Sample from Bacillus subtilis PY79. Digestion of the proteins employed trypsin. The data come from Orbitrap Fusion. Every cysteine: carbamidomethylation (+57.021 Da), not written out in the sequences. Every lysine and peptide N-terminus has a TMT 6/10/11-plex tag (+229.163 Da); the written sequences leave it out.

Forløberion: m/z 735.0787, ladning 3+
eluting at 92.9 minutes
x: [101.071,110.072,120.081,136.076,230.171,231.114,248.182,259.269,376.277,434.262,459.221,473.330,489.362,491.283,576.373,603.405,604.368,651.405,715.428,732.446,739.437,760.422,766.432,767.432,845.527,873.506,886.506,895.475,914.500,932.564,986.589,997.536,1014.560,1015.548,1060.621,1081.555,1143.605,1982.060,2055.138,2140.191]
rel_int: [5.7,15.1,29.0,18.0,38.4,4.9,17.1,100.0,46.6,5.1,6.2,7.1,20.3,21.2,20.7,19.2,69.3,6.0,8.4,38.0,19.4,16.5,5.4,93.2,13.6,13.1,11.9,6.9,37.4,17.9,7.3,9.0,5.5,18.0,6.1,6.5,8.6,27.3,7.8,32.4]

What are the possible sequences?
GFGLYFTQQSIENLK - 99%

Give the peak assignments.
ion	m/z
imm. Q	101.071
imm. F	120.081
imm. Y	136.076
whole tag	230.171
y1	376.277
b2	434.262
y2	489.362
b3	491.283
a4	576.373
y3	603.405
b4	604.368
y4-NH3	715.428
y4	732.446
a5	739.437
b5	767.432
y5	845.527
a6	886.506
b6	914.500
y6	932.564
b7-H2O	997.536
b7	1015.548
y7	1060.621
b8	1143.605

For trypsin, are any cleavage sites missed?
No site was missed.